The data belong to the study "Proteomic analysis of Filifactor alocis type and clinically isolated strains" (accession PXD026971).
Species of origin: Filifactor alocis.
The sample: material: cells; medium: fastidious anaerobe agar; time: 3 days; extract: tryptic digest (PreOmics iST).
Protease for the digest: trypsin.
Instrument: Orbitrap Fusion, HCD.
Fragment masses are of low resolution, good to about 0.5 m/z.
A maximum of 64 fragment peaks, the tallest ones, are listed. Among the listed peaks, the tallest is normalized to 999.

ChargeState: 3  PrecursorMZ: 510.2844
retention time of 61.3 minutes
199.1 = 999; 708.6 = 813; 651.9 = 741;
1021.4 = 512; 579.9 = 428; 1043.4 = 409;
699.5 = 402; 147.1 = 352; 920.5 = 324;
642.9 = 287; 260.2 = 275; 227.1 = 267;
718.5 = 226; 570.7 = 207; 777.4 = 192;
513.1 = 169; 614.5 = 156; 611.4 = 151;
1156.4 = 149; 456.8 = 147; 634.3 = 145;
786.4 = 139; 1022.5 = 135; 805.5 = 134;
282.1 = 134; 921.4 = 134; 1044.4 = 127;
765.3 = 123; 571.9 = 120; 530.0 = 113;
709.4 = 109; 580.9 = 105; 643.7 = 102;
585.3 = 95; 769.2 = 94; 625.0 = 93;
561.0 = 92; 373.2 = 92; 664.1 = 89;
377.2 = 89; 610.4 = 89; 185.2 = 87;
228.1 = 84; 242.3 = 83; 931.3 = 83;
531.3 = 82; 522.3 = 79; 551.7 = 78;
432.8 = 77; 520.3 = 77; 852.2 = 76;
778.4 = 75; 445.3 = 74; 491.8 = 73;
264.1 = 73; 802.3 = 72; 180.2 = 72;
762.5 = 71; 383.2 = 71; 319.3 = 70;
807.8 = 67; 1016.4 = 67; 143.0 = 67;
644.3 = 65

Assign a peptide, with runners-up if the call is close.
ILGSHTDSPTFLIK, probability 0.99

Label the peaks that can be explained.
199.1: a2; 708.6: y13^2+; 651.9: y12^2+; 1021.4: y9; 579.9: y10^2+; 699.5: y13-H2O^2+; 147.1: y1; 920.5: y8; 642.9: y12-H2O^2+; 260.2: y2; 227.1: b2; 718.5: y6; 614.5: y11-H2O^2+; 1156.4: b11; 1022.5: y9 M+1; 805.5: y7; 921.4: y8 M+1; 373.2: y3; 520.3: y4

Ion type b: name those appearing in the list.
b2 and b11.

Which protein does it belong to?
M18 family aminopeptidase (HMPREF0389_00049, D6GR45), residues 76 to 89.